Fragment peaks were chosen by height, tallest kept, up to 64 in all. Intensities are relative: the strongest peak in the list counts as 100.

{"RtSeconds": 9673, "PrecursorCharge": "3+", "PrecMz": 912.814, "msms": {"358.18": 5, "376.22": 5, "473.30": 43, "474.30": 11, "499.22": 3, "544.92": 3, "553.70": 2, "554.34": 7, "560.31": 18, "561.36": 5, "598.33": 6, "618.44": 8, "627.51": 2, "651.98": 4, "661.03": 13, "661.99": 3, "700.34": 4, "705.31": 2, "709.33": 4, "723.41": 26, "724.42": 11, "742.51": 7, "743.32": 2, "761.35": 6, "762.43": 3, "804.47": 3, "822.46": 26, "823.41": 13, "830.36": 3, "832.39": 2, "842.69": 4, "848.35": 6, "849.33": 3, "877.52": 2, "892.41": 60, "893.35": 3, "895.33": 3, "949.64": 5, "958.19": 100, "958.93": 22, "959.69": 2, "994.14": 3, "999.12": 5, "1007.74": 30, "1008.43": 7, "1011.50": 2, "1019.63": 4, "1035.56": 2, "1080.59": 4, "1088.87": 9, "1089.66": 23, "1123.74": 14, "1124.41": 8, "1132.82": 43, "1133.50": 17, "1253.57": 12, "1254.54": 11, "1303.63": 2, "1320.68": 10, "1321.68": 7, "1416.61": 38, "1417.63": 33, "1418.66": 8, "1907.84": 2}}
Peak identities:
y1: 376.22
y2: 473.30
y3: 560.31
y4: 723.41
y5: 822.46
y7: 1035.56
y10: 1320.68
y10²⁺: 661.03
b3: 554.34
b7: 1019.63
b9: 1253.57
b10: 1416.61
b15²⁺: 958.19
b16²⁺: 1007.74
b17²⁺: 1088.87
b18²⁺: 1132.82
y4-H2O: 705.31
y5-H2O: 804.47
y10-NH3: 1303.63
y10-H2O²⁺: 651.98
y18-NH3²⁺: 1133.50
b18-H2O²⁺: 1123.74
a6: 877.52
y2+i: 474.30
y3+i: 561.36
y5+i: 823.41
b9+i: 1254.54
y10+i: 1321.68
b10+i: 1417.63
Hits:
#1 [TMT6plex]-QPVSTYNSFYPTSNVVYSPK[TMT6plex] 99%
Modifications: a TMT 6/10/11-plex tag on the N-terminus and a TMT 6/10/11-plex tag on K20
Calculated mass: 2735.4212 Da
Intensity explained: 68%
Backbone bonds with an ion: 10 of 19
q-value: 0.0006
Organism: Mus musculus
Observed mass: 2735.420 Da

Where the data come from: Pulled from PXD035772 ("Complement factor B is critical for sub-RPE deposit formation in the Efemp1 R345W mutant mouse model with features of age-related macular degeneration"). This one is from Mus musculus. Digestion was done with trypsin. Instrument: Orbitrap Fusion Lumos, CID. MS2 resolution: low (0.5 m/z tolerance).